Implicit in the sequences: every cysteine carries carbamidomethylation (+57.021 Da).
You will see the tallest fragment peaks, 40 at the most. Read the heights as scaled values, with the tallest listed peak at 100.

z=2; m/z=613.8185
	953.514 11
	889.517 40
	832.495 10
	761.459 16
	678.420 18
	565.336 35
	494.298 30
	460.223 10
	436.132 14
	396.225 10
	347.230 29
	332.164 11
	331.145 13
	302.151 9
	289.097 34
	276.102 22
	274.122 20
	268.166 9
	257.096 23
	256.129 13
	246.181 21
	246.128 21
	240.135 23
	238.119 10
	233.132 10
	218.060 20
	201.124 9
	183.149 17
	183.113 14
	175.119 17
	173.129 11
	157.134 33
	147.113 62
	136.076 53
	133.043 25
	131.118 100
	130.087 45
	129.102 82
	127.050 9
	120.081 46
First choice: LCGAM(+15.99)IAFTVK
Assignment confidence: 99%
Error: +2.1 ppm | Cleavages seen: 8 of 10 | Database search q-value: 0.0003 | Protein match: L-methionine gamma-lyase (megL, Q73KL7) | Location: 311-321 | Taxon: Treponema denticola | Neutral mass: 1225.622 Da | Stretches of unproven order: L1-C2, A4-M5
Ions assigned: 120.08 imm. F | 129.10 y1-18 | 130.09 y1-17 | 133.04 imm. C(cam) | 147.11 y1 | 246.13 a2 | 246.18 y2 | 274.12 b2 | 276.10 GAM(+15.99) internal | 289.10 CGA internal | 331.15 b3 | 332.16 AM(+15.99)I internal | 347.23 y3 | 436.13 CGAM(+15.99) internal | 494.30 y4 | 565.34 y5 | 678.42 y6 | 761.46 y7-64 | 832.50 y8-64 | 889.52 y9-64 | 953.51 y9

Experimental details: The sample was taken from Treponema denticola ATCC 35405. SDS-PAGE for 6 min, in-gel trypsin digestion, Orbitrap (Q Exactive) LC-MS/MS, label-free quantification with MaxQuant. Sample details: strain: ATCC 35405. Enzyme used for proteolysis: trypsin. The instrument in this experiment was Q Exactive; ions were fragmented by HCD.